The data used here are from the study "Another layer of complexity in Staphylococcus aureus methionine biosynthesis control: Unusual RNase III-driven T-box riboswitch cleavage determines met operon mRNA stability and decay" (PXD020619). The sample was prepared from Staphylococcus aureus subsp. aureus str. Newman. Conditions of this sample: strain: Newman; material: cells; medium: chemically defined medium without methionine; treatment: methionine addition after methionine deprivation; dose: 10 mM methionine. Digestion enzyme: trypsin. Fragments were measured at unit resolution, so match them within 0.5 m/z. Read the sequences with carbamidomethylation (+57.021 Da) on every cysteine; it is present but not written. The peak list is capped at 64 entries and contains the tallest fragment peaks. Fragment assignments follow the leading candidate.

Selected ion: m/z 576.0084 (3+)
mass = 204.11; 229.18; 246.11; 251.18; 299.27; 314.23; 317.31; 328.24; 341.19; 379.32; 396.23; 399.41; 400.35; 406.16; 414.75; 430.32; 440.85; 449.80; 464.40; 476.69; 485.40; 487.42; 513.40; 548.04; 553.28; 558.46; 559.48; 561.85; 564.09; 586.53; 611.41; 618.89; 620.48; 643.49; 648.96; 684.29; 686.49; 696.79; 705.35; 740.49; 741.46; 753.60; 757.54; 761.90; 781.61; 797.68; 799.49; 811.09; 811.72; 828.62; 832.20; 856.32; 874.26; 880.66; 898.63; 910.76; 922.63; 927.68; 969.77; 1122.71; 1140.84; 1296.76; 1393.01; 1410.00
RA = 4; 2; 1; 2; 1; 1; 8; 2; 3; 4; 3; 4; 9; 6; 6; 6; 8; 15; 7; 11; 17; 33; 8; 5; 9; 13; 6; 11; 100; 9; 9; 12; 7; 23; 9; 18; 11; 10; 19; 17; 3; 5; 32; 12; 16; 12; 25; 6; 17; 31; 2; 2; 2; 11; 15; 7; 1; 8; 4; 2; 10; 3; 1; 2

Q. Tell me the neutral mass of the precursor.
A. The calculation (m/z − 1.00728) × 3 returns 1725.003 Da.

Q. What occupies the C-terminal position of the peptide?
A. Lysine, symbol K.

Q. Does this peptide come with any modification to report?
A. No modification to report.

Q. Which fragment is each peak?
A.
y5	487.42
y8	757.54
y9	828.62
b8	799.49
y7	643.49
b15^2+	705.35
y14^2+	684.29
y8-17	740.49
b10^2+	485.40
b17-18^2+ or b8-18	781.61
b9^2+	449.80
b9	898.63
b16^2+	761.90
y13-18^2+	618.89
b12-18^2+	561.85
b9-18	880.66
b7	686.49
b12	1140.84
b14^2+	648.96
b13-18^2+	611.41
b8^2+	400.35
y6	586.53
y10	927.68
y3	317.31
b9-18^2+	440.85
y10^2+	464.40
b13^2+	620.48
y4	430.32
y9^2+	414.75
y8^2+	379.32
b10	969.77
y2	204.11
b14	1296.76
y8-17 M+1	741.46
b4-18	341.19
b12-18	1122.71
y3-18	299.27

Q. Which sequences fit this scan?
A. LGTSIVDIVANGVGLLGK
ID confidence: near certain

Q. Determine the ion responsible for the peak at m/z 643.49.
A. The ion y7 gives the peak at m/z 643.49; it corresponds to the last 7 residues (GVGLLGK), charge 1+.

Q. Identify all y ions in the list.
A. y2, y3, y4, y5, y6, y7, y8, y9, y10 and y14.

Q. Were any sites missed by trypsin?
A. No, none.

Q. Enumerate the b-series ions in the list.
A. b7, b8, b9, b10, b12, b13, b14, b15 and b16.